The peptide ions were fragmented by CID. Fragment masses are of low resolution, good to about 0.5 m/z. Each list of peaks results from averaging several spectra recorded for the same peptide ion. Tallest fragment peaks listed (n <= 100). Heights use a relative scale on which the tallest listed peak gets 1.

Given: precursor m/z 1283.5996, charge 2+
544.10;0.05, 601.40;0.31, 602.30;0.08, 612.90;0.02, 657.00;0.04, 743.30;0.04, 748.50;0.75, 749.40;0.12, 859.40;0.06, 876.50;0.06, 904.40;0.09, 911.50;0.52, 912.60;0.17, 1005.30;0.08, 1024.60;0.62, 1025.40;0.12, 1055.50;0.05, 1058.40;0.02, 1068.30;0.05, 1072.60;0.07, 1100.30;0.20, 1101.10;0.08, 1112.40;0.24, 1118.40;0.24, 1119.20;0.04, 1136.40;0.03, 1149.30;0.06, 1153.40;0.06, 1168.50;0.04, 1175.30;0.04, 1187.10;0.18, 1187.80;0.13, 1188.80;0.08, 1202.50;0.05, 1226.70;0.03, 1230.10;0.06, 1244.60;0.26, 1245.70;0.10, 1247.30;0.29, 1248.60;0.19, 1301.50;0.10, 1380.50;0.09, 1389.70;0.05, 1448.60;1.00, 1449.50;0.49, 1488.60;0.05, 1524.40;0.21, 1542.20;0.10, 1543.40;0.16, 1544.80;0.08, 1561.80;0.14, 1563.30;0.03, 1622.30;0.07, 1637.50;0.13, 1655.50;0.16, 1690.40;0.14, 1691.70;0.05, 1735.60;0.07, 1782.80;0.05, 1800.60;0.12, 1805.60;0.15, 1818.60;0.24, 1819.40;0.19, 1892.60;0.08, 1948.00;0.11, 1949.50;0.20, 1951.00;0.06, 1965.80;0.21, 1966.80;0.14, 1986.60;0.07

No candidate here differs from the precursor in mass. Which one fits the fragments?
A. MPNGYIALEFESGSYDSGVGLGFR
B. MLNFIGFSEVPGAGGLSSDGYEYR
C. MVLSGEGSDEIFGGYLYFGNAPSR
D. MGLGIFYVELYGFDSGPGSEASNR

C fits best. Matched fragment ions of the b and y series: 4 for A, 1 for B, 24 for C and 1 for D.

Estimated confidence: near certain
Peak identities: {"y13": 1448.60, "y7": 748.50, "y9": 1024.60, "y8": 911.50, "y13 isotope": 1449.50, "y6": 601.40, "b12-H2O": 1247.30, "y11": 1244.60, "y21²⁺": 1112.40, "b11": 1118.40, "b17": 1818.60, "b18": 1965.80, "b15-H2O": 1524.40, "b11-H2O": 1100.30, "b17 isotope": 1819.40, "y8 isotope": 912.60, "b16": 1655.50, "y16": 1805.60, "b18 isotope": 1966.80, "y14": 1561.80, "b16-H2O": 1637.50, "b17-H2O": 1800.60, "y9 isotope": 1025.40, "y7 isotope": 749.40, "y12": 1301.50, "y11 isotope": 1245.70, "y6 isotope": 602.30, "b10": 1005.30, "y17": 1892.60, "y14-NH3": 1544.80, "b9": 876.50, "y20²⁺": 1068.30, "y5": 544.10, "b8-H2O": 743.30, "y22²⁺": 1168.50, "y11-H2O": 1226.70}